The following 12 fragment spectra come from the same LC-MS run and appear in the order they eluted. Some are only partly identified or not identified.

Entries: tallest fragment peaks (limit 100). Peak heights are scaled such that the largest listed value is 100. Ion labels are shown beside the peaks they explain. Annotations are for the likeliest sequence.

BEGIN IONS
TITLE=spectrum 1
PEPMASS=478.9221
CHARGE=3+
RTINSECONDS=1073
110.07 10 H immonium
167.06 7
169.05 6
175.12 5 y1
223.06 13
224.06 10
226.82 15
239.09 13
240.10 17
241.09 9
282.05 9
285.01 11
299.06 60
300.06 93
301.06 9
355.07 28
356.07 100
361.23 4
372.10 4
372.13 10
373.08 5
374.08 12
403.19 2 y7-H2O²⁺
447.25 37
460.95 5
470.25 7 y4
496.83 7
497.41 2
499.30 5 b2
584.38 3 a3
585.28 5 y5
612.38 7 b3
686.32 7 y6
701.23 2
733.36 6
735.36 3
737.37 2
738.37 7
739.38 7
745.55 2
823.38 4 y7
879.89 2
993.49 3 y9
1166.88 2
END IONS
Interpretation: [TMTpro]-HGLHTDASHR [strong]
Modifications: a TMTpro tag on the N-terminus; Matched intensity: 10%; Order not shown by the fragments: A7-H9

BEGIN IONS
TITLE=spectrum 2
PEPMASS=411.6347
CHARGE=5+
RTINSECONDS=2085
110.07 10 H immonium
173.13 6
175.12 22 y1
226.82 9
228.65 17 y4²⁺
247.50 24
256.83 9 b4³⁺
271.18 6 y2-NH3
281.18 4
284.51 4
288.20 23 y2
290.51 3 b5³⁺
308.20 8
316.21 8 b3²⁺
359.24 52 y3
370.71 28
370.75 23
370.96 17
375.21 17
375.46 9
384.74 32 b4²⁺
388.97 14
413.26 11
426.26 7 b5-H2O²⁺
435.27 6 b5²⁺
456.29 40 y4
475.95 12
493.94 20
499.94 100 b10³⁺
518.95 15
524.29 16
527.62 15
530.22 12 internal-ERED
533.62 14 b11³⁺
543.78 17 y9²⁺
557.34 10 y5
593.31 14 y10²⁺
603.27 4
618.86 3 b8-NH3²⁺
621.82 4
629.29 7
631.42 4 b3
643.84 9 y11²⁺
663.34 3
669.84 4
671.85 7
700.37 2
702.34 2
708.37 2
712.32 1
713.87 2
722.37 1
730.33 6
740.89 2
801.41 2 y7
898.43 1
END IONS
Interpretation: [TMTpro]-RIGHTVEREDTPAIR [very strong]
Modifications: a TMTpro tag on the N-terminus; Matched intensity: 58%; Order not shown by the fragments: R1-G3, E7-R8, E9-D10

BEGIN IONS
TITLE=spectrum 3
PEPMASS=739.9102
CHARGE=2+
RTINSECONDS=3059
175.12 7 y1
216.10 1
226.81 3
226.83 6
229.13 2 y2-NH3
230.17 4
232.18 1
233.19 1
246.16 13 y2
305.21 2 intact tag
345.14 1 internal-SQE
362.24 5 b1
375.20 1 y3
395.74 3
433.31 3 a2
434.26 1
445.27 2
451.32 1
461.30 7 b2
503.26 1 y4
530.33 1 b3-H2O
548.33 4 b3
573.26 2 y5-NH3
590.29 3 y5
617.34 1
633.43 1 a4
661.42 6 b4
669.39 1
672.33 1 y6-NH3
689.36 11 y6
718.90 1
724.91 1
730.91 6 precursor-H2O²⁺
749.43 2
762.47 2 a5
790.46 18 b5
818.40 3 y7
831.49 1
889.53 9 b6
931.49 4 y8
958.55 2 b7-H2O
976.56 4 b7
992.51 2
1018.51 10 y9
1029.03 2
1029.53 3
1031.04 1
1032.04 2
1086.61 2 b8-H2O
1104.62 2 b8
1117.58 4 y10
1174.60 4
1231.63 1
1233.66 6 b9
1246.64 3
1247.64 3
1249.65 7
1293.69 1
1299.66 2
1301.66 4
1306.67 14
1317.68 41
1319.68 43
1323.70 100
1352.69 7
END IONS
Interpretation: [TMTpro]-GVSLEVSQEAR [very strong]
Modifications: a TMTpro tag on the N-terminus; Matched intensity: 35%; Order not shown by the fragments: none

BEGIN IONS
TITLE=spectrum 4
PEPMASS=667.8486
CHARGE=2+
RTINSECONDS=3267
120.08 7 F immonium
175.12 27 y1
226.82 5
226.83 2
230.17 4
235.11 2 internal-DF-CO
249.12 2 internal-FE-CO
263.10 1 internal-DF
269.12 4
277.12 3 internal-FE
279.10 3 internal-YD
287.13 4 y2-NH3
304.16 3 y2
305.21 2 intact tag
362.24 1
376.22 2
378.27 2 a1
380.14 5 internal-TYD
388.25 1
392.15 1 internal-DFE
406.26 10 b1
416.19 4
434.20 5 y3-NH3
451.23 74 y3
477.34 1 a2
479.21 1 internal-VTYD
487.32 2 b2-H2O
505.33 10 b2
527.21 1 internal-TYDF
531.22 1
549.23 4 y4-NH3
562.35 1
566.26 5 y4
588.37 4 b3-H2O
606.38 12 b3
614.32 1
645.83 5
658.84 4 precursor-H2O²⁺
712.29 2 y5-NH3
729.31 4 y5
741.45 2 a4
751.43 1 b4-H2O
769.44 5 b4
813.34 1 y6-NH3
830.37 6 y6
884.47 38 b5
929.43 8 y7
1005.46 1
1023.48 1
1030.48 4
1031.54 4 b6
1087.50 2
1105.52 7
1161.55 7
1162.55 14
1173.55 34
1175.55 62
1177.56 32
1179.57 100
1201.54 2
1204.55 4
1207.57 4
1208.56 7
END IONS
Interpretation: [TMTpro]-TVTYDFER [very strong]
Modifications: a TMTpro tag on the N-terminus; Matched intensity: 46%; Order not shown by the fragments: none

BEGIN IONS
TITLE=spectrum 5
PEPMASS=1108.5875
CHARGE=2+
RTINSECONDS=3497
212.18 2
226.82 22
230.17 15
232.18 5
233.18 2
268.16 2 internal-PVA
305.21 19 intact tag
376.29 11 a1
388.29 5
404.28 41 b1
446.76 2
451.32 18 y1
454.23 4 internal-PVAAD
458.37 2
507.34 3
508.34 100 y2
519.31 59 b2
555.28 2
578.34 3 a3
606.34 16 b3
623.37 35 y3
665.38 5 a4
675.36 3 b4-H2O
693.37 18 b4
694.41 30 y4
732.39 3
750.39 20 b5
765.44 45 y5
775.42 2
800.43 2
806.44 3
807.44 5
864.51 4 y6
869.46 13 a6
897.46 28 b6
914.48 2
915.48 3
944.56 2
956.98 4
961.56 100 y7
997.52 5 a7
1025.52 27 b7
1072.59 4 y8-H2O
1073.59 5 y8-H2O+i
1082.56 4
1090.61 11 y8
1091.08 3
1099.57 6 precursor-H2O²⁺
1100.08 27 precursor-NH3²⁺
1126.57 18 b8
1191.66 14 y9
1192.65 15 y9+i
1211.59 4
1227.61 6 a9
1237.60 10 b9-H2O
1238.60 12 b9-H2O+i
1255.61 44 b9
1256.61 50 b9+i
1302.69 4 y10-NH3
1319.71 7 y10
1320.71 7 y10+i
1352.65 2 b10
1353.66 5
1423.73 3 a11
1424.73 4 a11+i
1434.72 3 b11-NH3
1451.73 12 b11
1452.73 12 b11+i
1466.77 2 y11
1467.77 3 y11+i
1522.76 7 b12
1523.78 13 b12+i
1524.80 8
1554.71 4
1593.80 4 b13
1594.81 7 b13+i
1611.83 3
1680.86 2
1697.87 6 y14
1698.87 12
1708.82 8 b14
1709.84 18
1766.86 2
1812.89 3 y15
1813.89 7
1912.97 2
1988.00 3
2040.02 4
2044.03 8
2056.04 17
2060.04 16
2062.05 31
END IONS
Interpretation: [TMTpro]-VDSSGFQTEPVAADGK[TMTpro] [very strong]
Modifications: a TMTpro tag on the N-terminus and a TMTpro tag on K16; Matched intensity: 79%; Order not shown by the fragments: none

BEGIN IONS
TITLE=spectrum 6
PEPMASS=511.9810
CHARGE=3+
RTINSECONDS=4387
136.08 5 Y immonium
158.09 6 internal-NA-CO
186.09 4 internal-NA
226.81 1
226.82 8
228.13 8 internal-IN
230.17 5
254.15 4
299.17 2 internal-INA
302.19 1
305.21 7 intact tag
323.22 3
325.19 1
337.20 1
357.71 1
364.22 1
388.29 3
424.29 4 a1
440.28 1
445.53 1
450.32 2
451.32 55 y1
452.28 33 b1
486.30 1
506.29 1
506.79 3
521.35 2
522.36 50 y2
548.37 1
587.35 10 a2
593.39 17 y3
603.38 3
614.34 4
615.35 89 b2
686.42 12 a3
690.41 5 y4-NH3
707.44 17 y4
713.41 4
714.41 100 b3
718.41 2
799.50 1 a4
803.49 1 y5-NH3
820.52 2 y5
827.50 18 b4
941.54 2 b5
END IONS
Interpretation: [TMTpro]-FYVINAAK[TMTpro] [very strong]
Modifications: a TMTpro tag on the N-terminus and a TMTpro tag on K8; Matched intensity: 89%; Order not shown by the fragments: none

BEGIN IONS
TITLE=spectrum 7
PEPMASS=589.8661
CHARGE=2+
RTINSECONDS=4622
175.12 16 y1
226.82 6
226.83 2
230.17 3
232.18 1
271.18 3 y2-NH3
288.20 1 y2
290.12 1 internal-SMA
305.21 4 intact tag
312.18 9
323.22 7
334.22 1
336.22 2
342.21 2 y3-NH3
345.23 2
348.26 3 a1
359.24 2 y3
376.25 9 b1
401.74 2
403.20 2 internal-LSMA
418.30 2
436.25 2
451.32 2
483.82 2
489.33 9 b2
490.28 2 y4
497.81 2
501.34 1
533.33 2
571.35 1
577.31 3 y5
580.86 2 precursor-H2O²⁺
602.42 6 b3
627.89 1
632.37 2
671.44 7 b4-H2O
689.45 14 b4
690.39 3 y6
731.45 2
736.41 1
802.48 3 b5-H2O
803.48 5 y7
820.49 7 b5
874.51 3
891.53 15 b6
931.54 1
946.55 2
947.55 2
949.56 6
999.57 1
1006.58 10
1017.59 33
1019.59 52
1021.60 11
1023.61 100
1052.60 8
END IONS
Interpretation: [TMTpro]-ALLSMAIR [very strong]
Modifications: a TMTpro tag on the N-terminus; Matched intensity: 30%; Order not shown by the fragments: none

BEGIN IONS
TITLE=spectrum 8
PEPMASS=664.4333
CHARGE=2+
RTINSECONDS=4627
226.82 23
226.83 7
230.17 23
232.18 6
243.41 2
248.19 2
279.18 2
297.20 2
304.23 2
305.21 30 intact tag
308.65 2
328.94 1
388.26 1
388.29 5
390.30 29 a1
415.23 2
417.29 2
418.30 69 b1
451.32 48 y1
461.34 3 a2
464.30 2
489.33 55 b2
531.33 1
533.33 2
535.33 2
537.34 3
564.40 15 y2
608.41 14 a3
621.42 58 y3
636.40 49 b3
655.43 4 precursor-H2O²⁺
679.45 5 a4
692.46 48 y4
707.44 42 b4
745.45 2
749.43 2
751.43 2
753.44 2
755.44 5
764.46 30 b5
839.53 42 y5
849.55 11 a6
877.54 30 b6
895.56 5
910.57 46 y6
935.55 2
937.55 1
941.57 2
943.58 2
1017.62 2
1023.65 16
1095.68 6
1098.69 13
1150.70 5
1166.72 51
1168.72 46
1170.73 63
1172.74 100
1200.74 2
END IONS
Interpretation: [TMTpro]-LAFAGLK[TMTpro] [moderate]; [TMTpro]-LAFAGIK[TMTpro] [very weak]
Leucine and isoleucine cannot be told apart here.

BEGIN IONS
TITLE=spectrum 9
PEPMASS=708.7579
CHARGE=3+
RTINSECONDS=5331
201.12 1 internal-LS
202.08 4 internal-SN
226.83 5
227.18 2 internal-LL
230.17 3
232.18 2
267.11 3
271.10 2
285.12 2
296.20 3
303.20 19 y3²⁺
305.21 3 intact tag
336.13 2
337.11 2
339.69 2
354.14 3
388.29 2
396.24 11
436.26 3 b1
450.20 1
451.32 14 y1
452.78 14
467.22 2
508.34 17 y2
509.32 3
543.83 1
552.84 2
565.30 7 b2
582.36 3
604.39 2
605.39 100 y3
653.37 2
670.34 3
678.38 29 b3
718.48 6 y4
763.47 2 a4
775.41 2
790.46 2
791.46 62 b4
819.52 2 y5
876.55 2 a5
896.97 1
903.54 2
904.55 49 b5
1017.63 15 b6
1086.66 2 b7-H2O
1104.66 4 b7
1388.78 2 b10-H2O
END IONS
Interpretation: [TMTpro]-MELLLLSNSTLPGK[TMTpro] [very strong]
Modifications: a TMTpro tag on the N-terminus and a TMTpro tag on K14; Matched intensity: 81%; Order not shown by the fragments: N8-S9

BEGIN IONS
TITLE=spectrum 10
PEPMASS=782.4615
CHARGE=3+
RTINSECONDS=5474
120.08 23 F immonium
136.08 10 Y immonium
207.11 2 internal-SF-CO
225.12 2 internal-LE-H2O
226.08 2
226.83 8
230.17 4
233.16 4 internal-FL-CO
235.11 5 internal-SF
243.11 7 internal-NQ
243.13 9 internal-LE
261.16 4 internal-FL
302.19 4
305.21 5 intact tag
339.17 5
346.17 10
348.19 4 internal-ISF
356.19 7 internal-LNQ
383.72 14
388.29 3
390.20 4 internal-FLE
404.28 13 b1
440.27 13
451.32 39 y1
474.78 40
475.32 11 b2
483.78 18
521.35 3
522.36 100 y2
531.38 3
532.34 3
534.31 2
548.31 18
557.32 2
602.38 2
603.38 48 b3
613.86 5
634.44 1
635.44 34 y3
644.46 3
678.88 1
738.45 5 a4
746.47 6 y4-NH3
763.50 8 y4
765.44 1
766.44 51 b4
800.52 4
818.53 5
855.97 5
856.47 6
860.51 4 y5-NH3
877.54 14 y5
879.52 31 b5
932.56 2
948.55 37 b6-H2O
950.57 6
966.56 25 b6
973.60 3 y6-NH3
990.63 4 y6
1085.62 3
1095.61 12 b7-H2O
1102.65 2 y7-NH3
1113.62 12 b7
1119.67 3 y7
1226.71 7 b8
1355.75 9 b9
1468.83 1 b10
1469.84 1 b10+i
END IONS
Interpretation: [TMTpro]-VAQYISFLELNQIAK[TMTpro] [very strong]
Modifications: a TMTpro tag on the N-terminus and a TMTpro tag on K15; Matched intensity: 74%; Order not shown by the fragments: none

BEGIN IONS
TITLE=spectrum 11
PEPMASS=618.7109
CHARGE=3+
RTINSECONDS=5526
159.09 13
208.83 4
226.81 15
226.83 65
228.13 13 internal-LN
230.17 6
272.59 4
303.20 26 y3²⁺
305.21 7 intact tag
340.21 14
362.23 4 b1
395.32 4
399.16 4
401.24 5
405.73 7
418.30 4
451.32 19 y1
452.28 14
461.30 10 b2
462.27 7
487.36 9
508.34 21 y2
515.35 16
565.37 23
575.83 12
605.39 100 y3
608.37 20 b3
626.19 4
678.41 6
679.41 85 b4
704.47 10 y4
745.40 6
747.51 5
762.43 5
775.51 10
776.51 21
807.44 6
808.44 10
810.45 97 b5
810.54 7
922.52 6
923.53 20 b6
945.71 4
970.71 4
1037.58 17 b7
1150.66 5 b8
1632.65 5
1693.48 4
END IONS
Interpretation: [TMTpro]-GVFAMLNLVPGK[TMTpro] [very strong]
Modifications: a TMTpro tag on the N-terminus and a TMTpro tag on K12; Matched intensity: 58%; Order not shown by the fragments: none

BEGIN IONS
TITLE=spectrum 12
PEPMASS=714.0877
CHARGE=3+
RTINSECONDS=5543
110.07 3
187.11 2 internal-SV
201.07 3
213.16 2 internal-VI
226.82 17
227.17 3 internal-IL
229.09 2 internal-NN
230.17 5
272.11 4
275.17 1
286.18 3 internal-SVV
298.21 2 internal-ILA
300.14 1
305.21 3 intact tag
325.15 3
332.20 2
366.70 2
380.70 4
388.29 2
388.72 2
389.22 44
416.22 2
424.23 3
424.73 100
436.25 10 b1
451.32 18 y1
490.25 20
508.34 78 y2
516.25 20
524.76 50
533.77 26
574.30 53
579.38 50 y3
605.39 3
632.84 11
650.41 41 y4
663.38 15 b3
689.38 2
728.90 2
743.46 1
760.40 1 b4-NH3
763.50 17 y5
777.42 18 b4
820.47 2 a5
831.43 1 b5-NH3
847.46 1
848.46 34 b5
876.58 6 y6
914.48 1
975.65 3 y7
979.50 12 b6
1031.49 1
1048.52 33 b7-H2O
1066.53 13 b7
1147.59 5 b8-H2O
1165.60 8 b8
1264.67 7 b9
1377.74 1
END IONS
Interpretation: [TMTpro]-MLNNAMSVVILAAGK[TMTpro] [very strong]
Modifications: a TMTpro tag on the N-terminus and a TMTpro tag on K15; Matched intensity: 50%; Order not shown by the fragments: L2-N3

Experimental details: Digestion enzyme: trypsin. Which instrument? Orbitrap Fusion Lumos.